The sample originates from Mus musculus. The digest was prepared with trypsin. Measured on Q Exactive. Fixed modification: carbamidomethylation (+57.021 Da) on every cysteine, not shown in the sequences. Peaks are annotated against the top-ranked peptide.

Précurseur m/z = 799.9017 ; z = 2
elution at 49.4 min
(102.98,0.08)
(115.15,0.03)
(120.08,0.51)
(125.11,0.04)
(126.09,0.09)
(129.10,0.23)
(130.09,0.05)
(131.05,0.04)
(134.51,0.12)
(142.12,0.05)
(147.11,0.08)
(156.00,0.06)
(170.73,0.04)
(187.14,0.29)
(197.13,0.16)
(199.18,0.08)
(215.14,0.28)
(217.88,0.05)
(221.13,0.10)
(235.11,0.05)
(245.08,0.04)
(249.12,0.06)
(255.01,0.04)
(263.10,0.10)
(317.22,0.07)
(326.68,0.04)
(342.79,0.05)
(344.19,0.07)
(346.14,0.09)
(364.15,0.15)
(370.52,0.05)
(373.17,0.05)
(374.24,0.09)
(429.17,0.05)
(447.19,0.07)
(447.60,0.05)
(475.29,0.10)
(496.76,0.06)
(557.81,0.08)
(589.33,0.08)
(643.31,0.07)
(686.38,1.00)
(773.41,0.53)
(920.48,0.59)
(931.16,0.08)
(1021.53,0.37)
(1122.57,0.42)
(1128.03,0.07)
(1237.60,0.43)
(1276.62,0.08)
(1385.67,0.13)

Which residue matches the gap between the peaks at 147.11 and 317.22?
For a gap of 170.11, the match is lysine (K) with acetylation, with residue mass 170.11.

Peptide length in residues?
14 residues.

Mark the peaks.
m/z 120.08: Imm-F
m/z 126.09: Imm-K(ac)-NH3
m/z 129.10: y1-H2O+
m/z 130.09: y1-NH3+
m/z 147.11: y1+
m/z 187.14: a2+
m/z 197.13: b2-H2O+
m/z 215.14: b2+
m/z 221.13: internal-TF-CO
m/z 235.11: internal-FS
m/z 249.12: internal-TF
m/z 263.10: internal-FD
m/z 317.22: y2+
m/z 344.19: b3-H2O+
m/z 346.14: internal-TFD-H2O
m/z 364.15: internal-TFD
m/z 374.24: y3+
m/z 475.29: y4+
m/z 589.33: y5+
m/z 686.38: y6+
m/z 773.41: y7+
m/z 920.48: y8+
m/z 1021.53: y9+
m/z 1122.57: y10+
m/z 1237.60: y11+

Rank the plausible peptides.
LTFDTTFSPNTGK(+42.01)K
Confidence: 0.99

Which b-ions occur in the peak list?
b2.

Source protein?
Non-selective voltage-gated ion channel VDAC2 (Vdac2, Q60930), residues 109 to 122.

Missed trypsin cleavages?
None were missed.